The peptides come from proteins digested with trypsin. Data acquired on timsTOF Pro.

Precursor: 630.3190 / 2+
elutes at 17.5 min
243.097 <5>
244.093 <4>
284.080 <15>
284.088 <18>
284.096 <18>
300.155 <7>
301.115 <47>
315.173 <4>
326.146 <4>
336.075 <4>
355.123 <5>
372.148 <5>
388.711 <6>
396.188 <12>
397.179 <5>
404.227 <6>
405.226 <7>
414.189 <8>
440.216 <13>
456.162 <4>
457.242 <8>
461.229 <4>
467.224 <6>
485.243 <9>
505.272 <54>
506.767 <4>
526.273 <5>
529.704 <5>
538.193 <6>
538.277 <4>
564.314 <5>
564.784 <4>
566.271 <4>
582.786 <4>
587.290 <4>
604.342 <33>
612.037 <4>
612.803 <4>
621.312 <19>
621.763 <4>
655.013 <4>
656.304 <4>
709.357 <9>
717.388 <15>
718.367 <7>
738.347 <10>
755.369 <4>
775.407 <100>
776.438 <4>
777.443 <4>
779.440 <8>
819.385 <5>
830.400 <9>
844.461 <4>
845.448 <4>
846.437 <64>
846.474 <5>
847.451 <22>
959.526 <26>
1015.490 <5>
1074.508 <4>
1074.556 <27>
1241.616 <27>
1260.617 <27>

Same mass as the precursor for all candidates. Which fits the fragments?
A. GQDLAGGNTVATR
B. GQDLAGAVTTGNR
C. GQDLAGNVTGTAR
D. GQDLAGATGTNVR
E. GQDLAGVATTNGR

Answer: C

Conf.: high, 99%
Marked peaks: 244.09 internal-QD, 284.09 b3-NH3, 300.16 internal-DLA, 301.12 b3, 396.19 b4-H2O, 397.18 b4-NH3, 404.23 y4, 457.24 a5, 467.22 b5-H2O, 485.24 b5, 505.27 y5, 604.34 y6, 621.31 p-H2O(2+), 656.30 b7, 738.35 b8-NH3, 755.37 b8, 775.41 y8, 846.44 y9, 959.53 y10, 1074.56 y11